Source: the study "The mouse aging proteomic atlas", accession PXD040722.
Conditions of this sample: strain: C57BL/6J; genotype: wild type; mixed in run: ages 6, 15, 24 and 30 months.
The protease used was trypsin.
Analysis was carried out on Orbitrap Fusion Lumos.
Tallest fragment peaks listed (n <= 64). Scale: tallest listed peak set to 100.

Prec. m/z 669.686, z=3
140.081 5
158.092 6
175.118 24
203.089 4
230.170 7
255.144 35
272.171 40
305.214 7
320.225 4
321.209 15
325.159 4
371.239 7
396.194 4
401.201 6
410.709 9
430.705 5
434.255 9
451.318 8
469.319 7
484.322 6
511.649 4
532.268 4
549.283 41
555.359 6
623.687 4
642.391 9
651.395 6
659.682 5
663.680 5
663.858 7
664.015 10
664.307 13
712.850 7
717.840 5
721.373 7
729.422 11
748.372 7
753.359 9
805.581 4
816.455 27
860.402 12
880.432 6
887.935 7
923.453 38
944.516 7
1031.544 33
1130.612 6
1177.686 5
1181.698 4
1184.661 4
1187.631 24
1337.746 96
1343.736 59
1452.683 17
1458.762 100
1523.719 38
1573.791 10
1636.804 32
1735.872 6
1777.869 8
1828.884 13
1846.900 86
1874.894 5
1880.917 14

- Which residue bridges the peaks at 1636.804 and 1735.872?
  That is a gap of 99.068, so it matches valine (V) (residue mass 99.068).

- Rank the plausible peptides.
  (tmtpro)-EDDRGVSQSSSALVPR
Match confidence: very strong

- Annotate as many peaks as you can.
  y(14) at 1458.762; y(13) at 1343.736; b(2) at 549.283; y(2) at 272.171; b(12) at 1523.719; y(2)-17 at 255.144; y(10) at 1031.544; b(13) at 1636.804; y(8) at 816.455; y(1) at 175.118; y(12) at 1187.631; b(11) at 1452.683; b(3) at 664.307; b(5)-17 at 860.402; y(7) at 729.422; precursor-18(3+) iso1 at 664.015; y(15) at 1573.791; y(6) at 642.391; b(4)(2+) at 410.709; b(1) at 434.255; b(12)-18(2+) at 753.359; y(3) at 371.239; y(9) at 944.516; tag ion at 305.214; y(14)-17(2+) at 721.373; y(13)-17(2+) at 663.858; y(5) at 555.359; y(11) at 1130.612; y(1)-17 at 158.092; b(14) at 1735.872; y(4) at 484.322; precursor-18(3+) at 663.680; b(11)-18(2+) at 717.840; b(5)-17(2+) at 430.705; b(7)(2+) at 532.268